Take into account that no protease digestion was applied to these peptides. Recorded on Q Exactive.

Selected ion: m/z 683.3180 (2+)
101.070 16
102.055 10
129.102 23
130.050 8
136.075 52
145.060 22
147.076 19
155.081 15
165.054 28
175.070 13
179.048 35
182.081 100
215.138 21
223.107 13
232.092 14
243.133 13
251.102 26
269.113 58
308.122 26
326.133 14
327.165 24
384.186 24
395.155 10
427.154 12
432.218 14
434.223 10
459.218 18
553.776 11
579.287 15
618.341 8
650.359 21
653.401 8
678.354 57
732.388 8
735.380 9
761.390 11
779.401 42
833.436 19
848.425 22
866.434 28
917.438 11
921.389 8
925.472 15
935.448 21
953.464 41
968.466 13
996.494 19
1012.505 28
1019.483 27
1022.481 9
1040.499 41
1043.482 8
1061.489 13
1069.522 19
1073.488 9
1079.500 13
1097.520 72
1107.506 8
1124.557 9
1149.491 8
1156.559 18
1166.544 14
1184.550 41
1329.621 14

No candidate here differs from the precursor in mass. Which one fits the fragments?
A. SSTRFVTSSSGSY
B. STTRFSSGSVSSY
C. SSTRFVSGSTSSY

A; SSTRFVTSSSGSY. For the b and y ions, the match counts are 13 for A, 5 for B and 8 for C.

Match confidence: firm, 99%
Ion assignments: 136.075 = immonium Y; 145.060 = int. SG; 147.076 = a2; 175.070 = b2; 182.081 = y1; 232.092 = int. SSG; 251.102 = y2-H2O; 269.113 = y2; 308.122 = y3-H2O; 326.133 = y3; 395.155 = y4-H2O; 432.218 = b4; 579.287 = b5; 650.359 = a6; 678.354 = b6; 761.390 = b7-H2O; 779.401 = b7; 848.425 = b8-H2O; 866.434 = b8; 925.472 = a9; 935.448 = b9-H2O; 953.464 = b9; 1012.505 = a10; 1022.481 = b10-H2O; 1040.499 = b10; 1069.522 = a11; 1073.488 = y10-NH3; 1079.500 = b11-H2O; 1097.520 = b11; 1156.559 = a12; 1166.544 = b12-H2O; 1184.550 = b12